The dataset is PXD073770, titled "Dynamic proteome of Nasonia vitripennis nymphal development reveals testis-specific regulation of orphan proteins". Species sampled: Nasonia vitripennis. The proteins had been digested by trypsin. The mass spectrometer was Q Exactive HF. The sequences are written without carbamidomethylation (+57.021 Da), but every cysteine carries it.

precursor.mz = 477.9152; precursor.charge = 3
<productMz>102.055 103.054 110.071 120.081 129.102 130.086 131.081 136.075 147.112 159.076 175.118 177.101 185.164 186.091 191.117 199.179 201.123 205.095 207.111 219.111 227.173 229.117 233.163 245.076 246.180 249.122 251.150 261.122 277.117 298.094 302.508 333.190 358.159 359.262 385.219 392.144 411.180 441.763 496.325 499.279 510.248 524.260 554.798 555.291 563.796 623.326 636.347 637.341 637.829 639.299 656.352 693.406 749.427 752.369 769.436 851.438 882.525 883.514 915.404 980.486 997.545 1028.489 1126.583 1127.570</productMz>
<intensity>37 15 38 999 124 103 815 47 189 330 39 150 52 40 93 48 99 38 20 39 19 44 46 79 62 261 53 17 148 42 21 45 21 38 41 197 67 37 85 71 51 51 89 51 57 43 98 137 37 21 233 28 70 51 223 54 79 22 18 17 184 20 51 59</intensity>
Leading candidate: SAFEDLLCHLVK [0.99]
Mods: only the fixed ones | Precursor error: +0.7 ppm | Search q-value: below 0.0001 | Protein: Neurochondrin-like protein (103316962, A0A7M7M241) | Residues: 704-715 | Observed mass: 1430.724 Da
Assignments: 147.11: y1; 246.18: y2; 359.26: y3; 496.33: y4; 656.35: y5; 769.44: y6; 385.22: y6 2+; 882.53: y7; 441.76: y7 2+; 997.55: y8; 499.28: y8 2+; 1126.58: y9; 563.80: y9 2+; 159.08: b2; 129.10: y1-H2O; 130.09: y1-NH3; 554.80: y9-H2O 2+; 555.29: y9-NH3 2+; 131.08: a2; 191.12: int(AF-CO); 199.18: int(LL-CO); 201.12: int(DL-CO); 219.11: int(AF); 227.17: int(LL); 229.12: int(DL); 245.08: int(ED); 249.12: int(FE-CO); 251.15: int(HL); 277.12: int(FE); 298.09: int(CH); 358.16: int(EDL); 392.14: int(FED); 411.18: int(LCH); 510.25: int(CHLV); 524.26: int(LLCH); 102.06: Imm-E; 110.07: Imm-H; 120.08: Imm-F